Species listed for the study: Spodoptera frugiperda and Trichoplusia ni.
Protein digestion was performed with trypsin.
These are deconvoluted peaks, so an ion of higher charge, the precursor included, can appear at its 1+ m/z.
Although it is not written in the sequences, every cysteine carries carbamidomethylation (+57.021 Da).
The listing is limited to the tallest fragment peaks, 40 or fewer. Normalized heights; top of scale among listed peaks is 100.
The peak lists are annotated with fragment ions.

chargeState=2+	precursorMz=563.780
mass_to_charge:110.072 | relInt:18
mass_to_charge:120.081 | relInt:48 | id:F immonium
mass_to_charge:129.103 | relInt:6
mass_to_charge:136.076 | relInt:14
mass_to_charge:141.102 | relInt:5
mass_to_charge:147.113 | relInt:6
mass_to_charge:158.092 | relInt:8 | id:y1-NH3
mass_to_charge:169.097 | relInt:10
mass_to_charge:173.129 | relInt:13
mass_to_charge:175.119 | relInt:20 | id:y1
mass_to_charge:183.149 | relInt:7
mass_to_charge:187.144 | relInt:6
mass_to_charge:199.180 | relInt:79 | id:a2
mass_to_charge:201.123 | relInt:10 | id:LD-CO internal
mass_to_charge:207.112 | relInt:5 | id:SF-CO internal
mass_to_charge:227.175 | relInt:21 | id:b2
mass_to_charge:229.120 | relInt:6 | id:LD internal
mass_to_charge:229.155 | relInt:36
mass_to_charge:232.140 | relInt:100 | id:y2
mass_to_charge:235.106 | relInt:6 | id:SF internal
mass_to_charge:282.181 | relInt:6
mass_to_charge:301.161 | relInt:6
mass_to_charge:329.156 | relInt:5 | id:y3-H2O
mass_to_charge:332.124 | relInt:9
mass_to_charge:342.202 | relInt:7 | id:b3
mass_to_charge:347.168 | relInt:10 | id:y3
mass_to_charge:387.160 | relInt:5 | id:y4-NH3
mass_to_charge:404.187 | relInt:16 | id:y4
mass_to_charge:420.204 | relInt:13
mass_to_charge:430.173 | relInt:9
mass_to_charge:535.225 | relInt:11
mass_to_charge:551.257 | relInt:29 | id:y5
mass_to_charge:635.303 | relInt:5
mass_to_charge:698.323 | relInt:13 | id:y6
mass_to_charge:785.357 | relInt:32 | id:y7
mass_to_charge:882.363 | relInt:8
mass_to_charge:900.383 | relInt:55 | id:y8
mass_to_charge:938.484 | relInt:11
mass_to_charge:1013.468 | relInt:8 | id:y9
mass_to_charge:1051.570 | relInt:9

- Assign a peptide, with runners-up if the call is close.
  LLDSFFGDGR (prob. 0.99)

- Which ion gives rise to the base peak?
  The peak at m/z 232.140 is assigned to y2, which represents the last 2 residues (GR), charge 1+.

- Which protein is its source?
  SFRICE_021413 (SFRICE_021413, A0A2H1WKU2, Spodoptera frugiperda), residues 70 to 79 (shared; other genes: 1).

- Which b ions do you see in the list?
  b2 and b3.

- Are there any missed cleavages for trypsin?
  No missed cleavages.